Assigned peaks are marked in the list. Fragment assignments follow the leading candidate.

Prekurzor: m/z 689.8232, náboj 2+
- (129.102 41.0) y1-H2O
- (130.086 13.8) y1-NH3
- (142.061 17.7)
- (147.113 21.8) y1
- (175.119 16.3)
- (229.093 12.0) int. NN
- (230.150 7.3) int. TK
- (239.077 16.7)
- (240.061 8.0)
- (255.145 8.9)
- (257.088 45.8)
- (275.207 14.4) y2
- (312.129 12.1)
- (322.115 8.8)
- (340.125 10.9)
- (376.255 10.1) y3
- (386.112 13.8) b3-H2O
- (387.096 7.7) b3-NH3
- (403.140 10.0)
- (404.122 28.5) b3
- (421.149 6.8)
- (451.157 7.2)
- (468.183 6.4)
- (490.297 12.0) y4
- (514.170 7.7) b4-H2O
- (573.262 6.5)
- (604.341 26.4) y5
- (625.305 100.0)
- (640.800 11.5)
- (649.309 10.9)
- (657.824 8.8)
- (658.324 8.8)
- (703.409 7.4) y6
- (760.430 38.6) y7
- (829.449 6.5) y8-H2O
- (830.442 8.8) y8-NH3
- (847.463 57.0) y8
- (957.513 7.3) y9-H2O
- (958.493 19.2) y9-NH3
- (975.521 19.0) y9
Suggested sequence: [Carbamyl]-N[Deamidated]NMQSGVNNTKK - likely, 75%; else [Carbamyl]-NN[Deamidated]MQSGVNNTKK - unlikely, 25%
Source protein: NADH dehydrogenase [ubiquinone] iron-sulfur protein 4, mitochondrial (NDUFS4, O43181)

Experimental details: The biological material was derived from Homo sapiens. Experimental condition: clinical group: histologically normal; time: adult; material: frontal cortex; extract: basic reversed-phase peptide fractionation; method: basic reversed-phase fractionation, LTQ Orbitrap Elite; fraction: 02. The proteins underwent trypsin digestion. Fragmented by HCD.